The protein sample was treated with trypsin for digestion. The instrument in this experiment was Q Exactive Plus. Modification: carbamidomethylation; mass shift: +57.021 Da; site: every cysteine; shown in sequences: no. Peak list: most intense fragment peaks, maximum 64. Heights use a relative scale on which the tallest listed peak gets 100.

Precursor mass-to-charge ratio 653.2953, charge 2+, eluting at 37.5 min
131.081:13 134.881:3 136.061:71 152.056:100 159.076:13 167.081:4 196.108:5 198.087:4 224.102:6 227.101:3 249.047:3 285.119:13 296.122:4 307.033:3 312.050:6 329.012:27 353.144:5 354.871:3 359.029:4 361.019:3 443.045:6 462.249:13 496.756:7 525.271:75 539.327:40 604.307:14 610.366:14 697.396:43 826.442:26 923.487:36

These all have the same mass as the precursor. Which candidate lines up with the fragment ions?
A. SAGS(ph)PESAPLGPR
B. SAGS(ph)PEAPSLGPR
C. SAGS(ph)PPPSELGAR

A: SAGS(ph)PESAPLGPR.

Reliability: 0.99
Assigned peaks: 131.081: a2, 159.076: b2, 198.087: b3-H2O, 227.101: PE internal, 285.119: b4-H3PO4, 462.249: y9(2+), 496.756: y10-H3PO4(2+), 525.271: y11-H3PO4(2+), 539.327: y5, 604.307: p-H3PO4(2+), 610.366: y6, 697.396: y7, 826.442: y8, 923.487: y9